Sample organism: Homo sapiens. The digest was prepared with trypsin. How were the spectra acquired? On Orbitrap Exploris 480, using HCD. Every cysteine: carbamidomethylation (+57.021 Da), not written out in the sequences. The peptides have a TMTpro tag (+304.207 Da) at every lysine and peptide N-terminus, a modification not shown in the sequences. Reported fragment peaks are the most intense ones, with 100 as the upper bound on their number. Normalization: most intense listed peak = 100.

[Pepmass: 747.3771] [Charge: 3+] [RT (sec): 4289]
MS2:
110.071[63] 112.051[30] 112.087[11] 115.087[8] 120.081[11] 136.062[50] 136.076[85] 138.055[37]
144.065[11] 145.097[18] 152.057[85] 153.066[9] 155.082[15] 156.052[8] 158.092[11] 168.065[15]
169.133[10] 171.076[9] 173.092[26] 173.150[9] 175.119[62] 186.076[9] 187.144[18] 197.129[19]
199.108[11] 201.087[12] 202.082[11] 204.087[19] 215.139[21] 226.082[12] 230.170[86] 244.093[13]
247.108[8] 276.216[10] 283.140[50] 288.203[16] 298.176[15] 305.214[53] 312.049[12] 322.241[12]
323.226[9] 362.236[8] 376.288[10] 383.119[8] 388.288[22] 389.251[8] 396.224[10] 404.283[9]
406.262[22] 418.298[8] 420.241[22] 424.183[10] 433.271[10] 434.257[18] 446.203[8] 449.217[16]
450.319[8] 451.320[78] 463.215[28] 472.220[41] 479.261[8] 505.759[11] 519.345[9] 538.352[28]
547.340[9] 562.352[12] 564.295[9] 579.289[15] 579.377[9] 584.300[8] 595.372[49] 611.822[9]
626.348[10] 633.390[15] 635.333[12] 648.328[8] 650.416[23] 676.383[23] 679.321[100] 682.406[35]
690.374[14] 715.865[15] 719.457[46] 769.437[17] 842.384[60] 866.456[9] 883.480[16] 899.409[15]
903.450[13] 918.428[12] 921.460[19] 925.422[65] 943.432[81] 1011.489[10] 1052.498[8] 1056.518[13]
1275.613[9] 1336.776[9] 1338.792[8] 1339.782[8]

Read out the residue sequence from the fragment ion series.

Precursor (3+) at m/z 747.3771: neutral mass 2239.109 Da.

The y-ion series, read from the C-terminus, with a start of 19.018 (water plus a proton):
y1 451.320: +432.302 = K(+304.21)
y2 538.352: +87.032 = S
y3 595.372: +57.020 = G
y4 682.406: +87.034 = S
y5 769.437: +87.031 = S
y6 883.480: +114.043 = N
The gap from the last y ion to the whole peptide (MH+) is 1356.64, which corresponds to a gap, not read here

Beginning at a proton (1.007), read the b ions from the N-terminus:
b1 420.241: +419.234 = D with the terminal +304.21
b3 564.295: +144.054 = a mass that would fit G + S
b4 679.321: +115.026 = D
b5 842.384: +163.063 = Y
b6 943.432: +101.048 = T
b7 1056.518: +113.086 = L/I

Joining the ladders at b 1056.518 and y 883.480: 301.13 = a mass that would fit D + W

That gives D<144.054>DYTL<301.13>NSSGSK; these steps do not settle the rest. Read L as L or I.

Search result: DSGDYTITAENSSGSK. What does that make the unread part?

- SG: calculated 144.053, observed 144.054
- TAE: calculated 301.127, observed 301.13
Peptide mass: 2239.110 Da (calculated).

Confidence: 99%
Peak assignments: 451.320 y1, 538.352 y2, 595.372 y3, 682.406 y4, 769.437 y5, 883.480 y6, 420.241 b1, 564.295 b3, 679.321 b4, 842.384 b5, 943.432 b6, 1056.518 b7, 866.456 y6-NH3, 925.422 b6-H2O, 136.076 imm. Y, 305.214 intact tag
Likely interfering peptide: NTDQASMPENTVAQK/3 at m/z 748.06, with 579.377 y2, 635.333 b3, 650.416 y3, 921.460 b6, 1052.498 b7